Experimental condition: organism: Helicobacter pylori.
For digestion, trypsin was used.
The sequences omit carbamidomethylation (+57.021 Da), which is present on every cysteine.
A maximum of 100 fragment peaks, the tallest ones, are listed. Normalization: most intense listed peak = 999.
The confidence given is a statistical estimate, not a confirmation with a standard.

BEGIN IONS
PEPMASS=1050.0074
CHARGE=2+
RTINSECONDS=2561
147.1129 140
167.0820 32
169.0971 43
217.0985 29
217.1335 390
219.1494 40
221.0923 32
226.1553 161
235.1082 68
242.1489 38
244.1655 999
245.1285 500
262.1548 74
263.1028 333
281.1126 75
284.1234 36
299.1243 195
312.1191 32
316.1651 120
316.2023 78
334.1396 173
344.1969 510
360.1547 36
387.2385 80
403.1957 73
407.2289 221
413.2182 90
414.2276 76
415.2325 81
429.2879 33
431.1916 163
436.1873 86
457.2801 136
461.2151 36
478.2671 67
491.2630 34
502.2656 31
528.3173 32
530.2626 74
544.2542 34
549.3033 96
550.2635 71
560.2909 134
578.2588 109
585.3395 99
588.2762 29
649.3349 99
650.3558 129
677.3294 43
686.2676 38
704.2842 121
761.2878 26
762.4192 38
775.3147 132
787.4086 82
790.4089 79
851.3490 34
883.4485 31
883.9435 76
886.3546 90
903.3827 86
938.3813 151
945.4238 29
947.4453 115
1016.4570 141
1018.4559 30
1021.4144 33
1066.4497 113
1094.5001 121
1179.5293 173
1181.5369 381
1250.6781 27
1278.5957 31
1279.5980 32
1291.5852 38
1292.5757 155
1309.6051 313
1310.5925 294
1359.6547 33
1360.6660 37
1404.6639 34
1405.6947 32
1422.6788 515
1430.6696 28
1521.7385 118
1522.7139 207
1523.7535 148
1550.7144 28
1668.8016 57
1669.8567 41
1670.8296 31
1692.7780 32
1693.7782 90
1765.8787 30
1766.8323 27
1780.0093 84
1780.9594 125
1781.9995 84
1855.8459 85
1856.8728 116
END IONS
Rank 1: FDAPFVLQSFCHTAAYPK [high]
Mods: only the fixed ones
Formula: C99H139N23O26S
Calculated mass: 2097.9982 Da
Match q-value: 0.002
Taxon: Helicobacter pylori
Stretches of unproven order: F1-D2
Labelled peaks:
y1+	147.11
internal AP	169.10
internal PF-CO	217.13
y2-H2O+	226.16
a2+	235.11
internal LQ	242.15
y2+	244.17
internal PF	245.13
b2+	263.10
internal DAP	284.12
internal APF	316.17
b3+	334.14
internal PFV	344.20
a4+	403.20
y3+	407.23
internal APFV	415.23
b4+	431.19
internal PFVL	457.28
y4+	478.27
y5+	549.30
a5+	550.26
b5+	578.26
internal PFVLQ	585.34
a6+	649.33
y6+	650.36
b6+	677.33
a7+	762.42
y7+	787.41
b7+	790.41
y15++	883.45
y8+	947.45
y9+	1094.50
y10+	1181.54
y11-H2O+	1291.59
y11-NH3+	1292.58
y11+	1309.61
y11+ 13C	1310.59
y12-H2O+	1404.66
y12+	1422.68
y13+	1521.74
a13+	1522.71
b13+	1550.71
y14+	1668.80
b15+	1692.78
y15+	1765.88
b16+	1855.85
b16+ 13C	1856.87